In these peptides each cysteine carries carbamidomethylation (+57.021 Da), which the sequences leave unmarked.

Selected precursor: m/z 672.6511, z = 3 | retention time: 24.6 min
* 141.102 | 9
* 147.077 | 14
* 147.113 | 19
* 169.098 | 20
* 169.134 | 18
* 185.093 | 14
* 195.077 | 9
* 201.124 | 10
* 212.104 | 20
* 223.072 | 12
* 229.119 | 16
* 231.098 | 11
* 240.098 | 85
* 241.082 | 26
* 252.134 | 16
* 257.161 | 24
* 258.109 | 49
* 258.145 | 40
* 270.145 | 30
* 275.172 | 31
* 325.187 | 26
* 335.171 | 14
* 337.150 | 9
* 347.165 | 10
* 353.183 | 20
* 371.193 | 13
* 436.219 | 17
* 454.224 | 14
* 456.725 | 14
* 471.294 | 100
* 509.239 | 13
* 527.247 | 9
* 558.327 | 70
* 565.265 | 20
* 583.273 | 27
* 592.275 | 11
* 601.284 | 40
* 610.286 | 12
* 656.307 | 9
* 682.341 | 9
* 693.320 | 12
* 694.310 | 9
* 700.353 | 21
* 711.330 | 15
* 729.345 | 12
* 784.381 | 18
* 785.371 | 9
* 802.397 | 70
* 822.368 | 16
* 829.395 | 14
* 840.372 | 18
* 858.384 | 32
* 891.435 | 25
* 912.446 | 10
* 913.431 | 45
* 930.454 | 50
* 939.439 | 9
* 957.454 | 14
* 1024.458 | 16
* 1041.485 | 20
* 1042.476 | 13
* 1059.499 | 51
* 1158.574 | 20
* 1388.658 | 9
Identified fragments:
- 147.113: y1 +K
- 275.172: y2 +Q
- 471.294: y4 +PV
- 558.327: y5 +S
- 802.397: y7 +ED
- 930.454: y8 +Q
- 1059.499: y9 +E
- 1158.574: y10 +V
- 1388.658: y12 +TE
- 258.109: b2 +EQ
- 527.247: b5 +PAT
- 729.345: b7 +TT
- 858.384: b8 +E
- 957.454: b9 +V
- 257.161: y2-H2O
- 258.145: y2-NH3
- 784.381: y7-H2O
- 785.371: y7-NH3
- 912.446: y8-H2O
- 913.431: y8-NH3
- 456.725: y8-H2O++
- 1041.485: y9-H2O
- 1042.476: y9-NH3
- 240.098: b2-H2O
- 241.082: b2-NH3
- 337.150: b3-H2O
- 509.239: b5-H2O
- 610.286: b6-H2O
- 711.330: b7-H2O
- 840.372: b8-H2O
- 939.439: b9-H2O
- 141.102: int(PA-CO)
- 169.098: int(PA)
- 185.093: int(SP)
- 201.124: int(EV-CO)
- 229.119: int(EV)
- 231.098: int(TE)
- 252.134: int(PAT-H2O)
- 270.145: int(PAT)
- 325.187: int(PVQ)
- 371.193: int(PATT)
- 601.284: int(PATTTE)
Putative peptide: EQPATTTEVEQEDSPVQK
How sure: 0.99
Other possibilities: -
Mods: none
Chemical formula: C83H134N22O36
Theoretical neutral mass: 2014.9331 Da
Matched intensity: 77%
Organism: Gibberella zeae
Observed mass: 2014.931 Da
Residues the ladder does not order: E1-Q2, P3-T5, E12-D13, P15-V16

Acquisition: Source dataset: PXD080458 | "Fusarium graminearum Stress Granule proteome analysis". Sample species: Fusarium graminearum. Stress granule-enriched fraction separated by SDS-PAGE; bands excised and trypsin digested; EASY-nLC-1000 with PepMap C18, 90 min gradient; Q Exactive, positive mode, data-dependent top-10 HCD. The proteins were cleaved with trypsin. MS/MS acquired on Q Exactive.